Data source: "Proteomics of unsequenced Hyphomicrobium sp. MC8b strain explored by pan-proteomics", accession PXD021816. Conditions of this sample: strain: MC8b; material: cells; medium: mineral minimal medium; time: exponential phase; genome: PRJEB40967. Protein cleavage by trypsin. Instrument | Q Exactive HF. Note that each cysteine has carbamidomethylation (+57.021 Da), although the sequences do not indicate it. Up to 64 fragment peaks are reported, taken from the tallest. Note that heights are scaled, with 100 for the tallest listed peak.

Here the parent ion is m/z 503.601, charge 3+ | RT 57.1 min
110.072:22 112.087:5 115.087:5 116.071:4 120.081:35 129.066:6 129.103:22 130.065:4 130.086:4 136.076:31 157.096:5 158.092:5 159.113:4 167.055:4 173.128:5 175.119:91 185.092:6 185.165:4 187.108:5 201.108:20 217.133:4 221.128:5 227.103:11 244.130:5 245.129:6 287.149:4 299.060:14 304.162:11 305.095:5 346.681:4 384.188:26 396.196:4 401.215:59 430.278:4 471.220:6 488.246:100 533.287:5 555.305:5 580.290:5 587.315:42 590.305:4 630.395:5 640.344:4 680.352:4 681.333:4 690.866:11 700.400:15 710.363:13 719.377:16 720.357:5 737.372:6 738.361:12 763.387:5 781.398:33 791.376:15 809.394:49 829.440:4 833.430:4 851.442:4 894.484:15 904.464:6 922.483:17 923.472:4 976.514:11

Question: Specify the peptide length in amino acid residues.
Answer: Its length is 13 residues.

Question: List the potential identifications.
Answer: AGTFRFELVSPER - 99%

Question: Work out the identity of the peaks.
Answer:
488.246,y4
175.119,y1
401.215,y3
809.394,b7
587.315,y5
120.081,immonium F
781.398,a7
384.188,y3-NH3
201.108,y3^2
922.483,b8
719.377,y12^2
700.400,y6
894.484,a8
791.376,b7-H2O
304.162,y2
690.866,y11^2
227.103,int. PE
976.514,y8
471.220,y4-NH3
129.066,b2
904.464,b8-H2O
185.092,int. SP
187.108,int. VS
533.287,b5
112.087,immonium R-NH3
158.092,y1-NH3
580.290,int. FRFE
157.096,int. SP-CO
640.344,y10^2
159.113,int. VS-CO
829.440,y7
396.196,b7-H2O^2
680.352,b6

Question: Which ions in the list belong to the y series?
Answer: y1, y2, y3, y4, y5, y6, y7, y8, y10, y11 and y12.

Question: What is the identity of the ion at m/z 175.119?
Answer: The ion y1 accounts for m/z 175.119: the last residue (R), charge 1+.

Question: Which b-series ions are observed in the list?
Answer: b2, b5, b6, b7 and b8.

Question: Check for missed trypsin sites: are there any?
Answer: The sequence shows 1: after R5.